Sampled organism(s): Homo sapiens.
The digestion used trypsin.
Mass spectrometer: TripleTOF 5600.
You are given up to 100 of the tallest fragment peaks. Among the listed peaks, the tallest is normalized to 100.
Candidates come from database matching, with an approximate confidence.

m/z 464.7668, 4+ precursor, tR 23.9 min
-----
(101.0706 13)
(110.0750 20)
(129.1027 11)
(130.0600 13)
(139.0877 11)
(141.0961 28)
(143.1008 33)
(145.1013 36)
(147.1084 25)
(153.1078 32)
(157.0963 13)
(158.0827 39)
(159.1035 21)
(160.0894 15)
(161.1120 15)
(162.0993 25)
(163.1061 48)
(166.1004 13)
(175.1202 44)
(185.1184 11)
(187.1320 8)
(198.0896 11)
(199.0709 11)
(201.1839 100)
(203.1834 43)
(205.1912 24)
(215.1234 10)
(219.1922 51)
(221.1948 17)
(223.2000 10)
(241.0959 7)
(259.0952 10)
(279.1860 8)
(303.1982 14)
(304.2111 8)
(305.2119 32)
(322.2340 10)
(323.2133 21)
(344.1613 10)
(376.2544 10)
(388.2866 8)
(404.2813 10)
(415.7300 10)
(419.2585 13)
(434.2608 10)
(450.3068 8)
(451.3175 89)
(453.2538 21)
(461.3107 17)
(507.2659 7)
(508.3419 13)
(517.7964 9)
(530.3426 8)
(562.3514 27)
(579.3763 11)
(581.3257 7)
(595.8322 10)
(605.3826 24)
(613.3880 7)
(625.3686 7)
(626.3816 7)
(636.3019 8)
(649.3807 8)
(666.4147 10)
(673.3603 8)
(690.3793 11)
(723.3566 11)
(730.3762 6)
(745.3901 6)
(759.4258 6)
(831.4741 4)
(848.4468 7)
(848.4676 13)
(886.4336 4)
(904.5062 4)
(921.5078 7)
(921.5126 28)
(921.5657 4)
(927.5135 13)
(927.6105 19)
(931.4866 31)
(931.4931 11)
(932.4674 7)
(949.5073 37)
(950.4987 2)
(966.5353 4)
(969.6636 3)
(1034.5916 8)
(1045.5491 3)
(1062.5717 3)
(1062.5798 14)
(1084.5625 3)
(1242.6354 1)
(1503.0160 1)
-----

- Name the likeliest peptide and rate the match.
  (+304.21)-NRDASTLQSQK(+304.21) (very strong)

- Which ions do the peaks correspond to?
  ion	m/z
y1	451.3175
y2	579.3763
y3	666.4147
b1	419.2585
b3	690.3793
b5	848.4468
b6	949.5073
b7	1062.5798
b8 2+	595.8322
y2-NH3	562.3514
y3-NH3	649.3807
b3-NH3	673.3603
b5-H2O 2+	415.7300
b6-H2O	931.4931
b6-NH3	932.4674
b7-NH3	1045.5491
a6	921.5078
a7	1034.5916
imm Q	101.0706
cleaved tag	305.2119

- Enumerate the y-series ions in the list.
  y1, y2 and y3.

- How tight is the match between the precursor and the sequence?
  The computed m/z is 464.7666; the error is therefore +0.4 ppm.